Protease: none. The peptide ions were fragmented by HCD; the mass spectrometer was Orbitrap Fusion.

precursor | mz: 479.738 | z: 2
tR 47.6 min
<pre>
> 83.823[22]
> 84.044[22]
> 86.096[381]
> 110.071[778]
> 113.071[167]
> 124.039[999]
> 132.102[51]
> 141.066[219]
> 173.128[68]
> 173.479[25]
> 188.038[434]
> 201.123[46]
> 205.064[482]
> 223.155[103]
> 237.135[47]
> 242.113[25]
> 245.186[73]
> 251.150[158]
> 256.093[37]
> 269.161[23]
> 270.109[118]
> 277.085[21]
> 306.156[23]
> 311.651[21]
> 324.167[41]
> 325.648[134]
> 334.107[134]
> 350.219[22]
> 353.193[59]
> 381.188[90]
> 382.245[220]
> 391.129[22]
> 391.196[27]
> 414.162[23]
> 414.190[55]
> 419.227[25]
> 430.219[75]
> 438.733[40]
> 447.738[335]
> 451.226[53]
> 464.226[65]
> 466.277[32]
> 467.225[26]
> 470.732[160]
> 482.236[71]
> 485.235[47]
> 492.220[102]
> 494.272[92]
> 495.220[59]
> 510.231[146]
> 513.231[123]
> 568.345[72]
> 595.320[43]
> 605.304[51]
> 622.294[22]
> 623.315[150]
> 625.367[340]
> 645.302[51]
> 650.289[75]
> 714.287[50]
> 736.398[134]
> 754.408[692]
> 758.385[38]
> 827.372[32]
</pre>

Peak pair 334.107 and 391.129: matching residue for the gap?
A residue mass of 57.021, that of glycine (G), matches the observed gap of 57.022.

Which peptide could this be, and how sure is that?
- GM[Oxidation]EGSVHLI (high, 99%)

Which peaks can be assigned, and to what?
84.044  immonium E-H2O
86.096  immonium L/I
110.071  immonium H
132.102  y(1)
141.066  b(2)-CH4SO
205.064  b(2)
223.155  int(HL-CO)
237.135  int(VH)
245.186  y(2)
251.150  int(HL)
270.109  b(3)-CH4SO
277.085  int(M[Oxidation]E)
306.156  int(SVH-H2O)
324.167  int(SVH)
334.107  b(3)
350.219  int(VHL)
381.188  int(GSVH)
382.245  y(3)
391.129  b(4)
414.162  b(5)-CH4SO
414.190  b(8)++
419.227  y(8)-CH4SO++
447.738  precursor-CH4SO++
451.226  y(8)++
470.732  precursor-H2O++
513.231  b(6)-CH4SO
568.345  y(5)
625.367  y(6)
650.289  b(7)-CH4SO
714.287  b(7)
736.398  y(7)-H2O
754.408  y(7)
827.372  b(8)

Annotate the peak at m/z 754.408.
The ion observed at m/z 754.408 is y(7). It represents the last 7 residues (EGSVHLI), charge 1+.

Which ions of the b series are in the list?
b2, b3, b4, b7 and b8.

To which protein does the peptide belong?
Nuclear receptor subfamily 2 group C member 1 (NR2C1, P13056), residues 345 to 353.